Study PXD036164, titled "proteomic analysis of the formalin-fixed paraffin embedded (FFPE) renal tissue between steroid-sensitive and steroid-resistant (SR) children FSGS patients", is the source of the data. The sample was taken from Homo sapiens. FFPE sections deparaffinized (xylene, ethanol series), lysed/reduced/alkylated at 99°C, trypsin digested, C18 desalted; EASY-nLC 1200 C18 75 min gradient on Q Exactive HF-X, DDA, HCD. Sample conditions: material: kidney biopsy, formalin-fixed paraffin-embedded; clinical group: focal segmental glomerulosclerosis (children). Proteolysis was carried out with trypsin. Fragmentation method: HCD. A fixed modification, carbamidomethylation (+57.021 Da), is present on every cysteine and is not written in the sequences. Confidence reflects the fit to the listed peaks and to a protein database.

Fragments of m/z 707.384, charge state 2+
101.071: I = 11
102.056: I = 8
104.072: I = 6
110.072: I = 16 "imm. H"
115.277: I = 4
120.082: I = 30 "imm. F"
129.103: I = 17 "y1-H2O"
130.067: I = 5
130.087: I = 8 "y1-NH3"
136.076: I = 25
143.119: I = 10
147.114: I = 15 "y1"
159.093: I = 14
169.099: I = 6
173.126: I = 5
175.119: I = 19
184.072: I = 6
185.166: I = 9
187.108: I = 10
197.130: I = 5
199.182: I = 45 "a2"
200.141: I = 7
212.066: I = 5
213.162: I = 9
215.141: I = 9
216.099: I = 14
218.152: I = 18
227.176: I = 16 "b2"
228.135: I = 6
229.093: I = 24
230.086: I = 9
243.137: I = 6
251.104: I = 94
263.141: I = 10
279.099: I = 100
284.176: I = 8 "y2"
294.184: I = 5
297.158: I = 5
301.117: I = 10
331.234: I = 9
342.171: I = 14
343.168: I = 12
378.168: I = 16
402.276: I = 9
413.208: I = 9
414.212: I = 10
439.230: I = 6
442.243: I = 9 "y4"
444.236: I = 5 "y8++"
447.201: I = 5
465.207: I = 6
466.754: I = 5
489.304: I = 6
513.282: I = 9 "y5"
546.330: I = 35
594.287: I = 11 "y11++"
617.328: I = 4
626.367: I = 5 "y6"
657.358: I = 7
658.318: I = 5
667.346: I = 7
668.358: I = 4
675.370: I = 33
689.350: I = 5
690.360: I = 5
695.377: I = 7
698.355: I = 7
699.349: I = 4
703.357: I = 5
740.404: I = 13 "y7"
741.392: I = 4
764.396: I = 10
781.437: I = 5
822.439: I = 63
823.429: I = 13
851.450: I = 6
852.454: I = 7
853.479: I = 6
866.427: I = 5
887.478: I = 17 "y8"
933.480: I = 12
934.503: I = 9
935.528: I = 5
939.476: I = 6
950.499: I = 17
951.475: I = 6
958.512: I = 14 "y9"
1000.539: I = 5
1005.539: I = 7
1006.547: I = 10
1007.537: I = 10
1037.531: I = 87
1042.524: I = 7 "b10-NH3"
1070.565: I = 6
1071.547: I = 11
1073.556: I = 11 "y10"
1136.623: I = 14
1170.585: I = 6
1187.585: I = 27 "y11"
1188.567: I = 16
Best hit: IINDAFNLASAHK
Certainty: 0.99
Modifications: none | Molecular formula: C63H100N18O19 | Bonds covered: 10 of 12 | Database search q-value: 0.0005 | From protein: Aminopeptidase N (ANPEP, P15144) | Position in protein: 661-673 | Neutral mass: 1412.753 Da | Termini: one end was not made by the enzyme | Order taken from the database: S10-A11